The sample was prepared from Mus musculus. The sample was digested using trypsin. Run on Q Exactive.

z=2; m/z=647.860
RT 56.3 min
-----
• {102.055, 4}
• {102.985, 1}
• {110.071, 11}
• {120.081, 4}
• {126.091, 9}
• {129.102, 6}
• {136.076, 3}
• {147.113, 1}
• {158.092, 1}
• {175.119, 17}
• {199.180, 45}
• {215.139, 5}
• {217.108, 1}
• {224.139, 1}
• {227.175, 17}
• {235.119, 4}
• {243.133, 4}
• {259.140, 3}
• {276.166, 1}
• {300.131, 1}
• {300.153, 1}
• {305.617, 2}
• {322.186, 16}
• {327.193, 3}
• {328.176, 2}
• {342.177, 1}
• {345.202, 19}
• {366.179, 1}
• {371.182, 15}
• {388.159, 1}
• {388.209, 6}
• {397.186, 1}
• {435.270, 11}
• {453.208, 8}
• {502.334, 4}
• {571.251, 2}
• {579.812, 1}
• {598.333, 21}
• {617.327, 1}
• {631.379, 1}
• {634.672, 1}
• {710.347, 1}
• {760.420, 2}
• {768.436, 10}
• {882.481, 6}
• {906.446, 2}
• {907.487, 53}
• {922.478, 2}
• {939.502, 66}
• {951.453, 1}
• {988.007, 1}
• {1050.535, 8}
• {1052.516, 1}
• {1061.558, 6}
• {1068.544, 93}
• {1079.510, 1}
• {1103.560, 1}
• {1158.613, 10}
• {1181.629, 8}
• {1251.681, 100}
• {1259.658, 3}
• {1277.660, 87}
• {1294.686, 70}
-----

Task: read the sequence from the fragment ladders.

The precursor's neutral mass is 1293.705 Da, given m/z 647.860 and charge 2+.

From a start of water plus a proton (19.018), the y ions read from the C-terminal end:
y1 175.119: +156.101 = R
y2 322.186: +147.067 = F
y3 435.270: +113.084 = L/I
y4 598.333: +163.063 = Y
y 768.436: +170.103 = tentatively A + V, or G + L/I, order unknown
y 882.481: +114.045 = N
y 939.502: +57.021 = G
y 1068.544: +129.042 = E
y 1181.629: +113.085 = L/I
From the final y ion to the full peptide (MH+): 113.08 = L/I

The steps fix LLEGN[170.103 Da]YLFR, where a mass stands for residues that they leave open. Read L as L or I.

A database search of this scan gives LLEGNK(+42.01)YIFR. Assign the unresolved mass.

Gap 170.103 -> K(+42.01) (170.106)
Whole peptide: calculated 1293.708 Da, measured 1293.705.

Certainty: near certain
Fragment annotation: 1068.544: y8; 939.502: y7; 199.180: a2; 598.333: y4; 175.119: y1; 227.175: b2; 322.186: y2; 435.270: y3; 768.436: y5; 126.091: K(ac)-17 immonium; 1181.629: y9; 1050.535: y8-18; 882.481: y6; 215.139: int LE-28; 243.133: int LE; 102.055: E immonium; 120.081: F immonium; 136.076: Y immonium; 922.478: y7-17; 342.177: int GNK(+42.01); 158.092: y1-17; 300.153: int LEG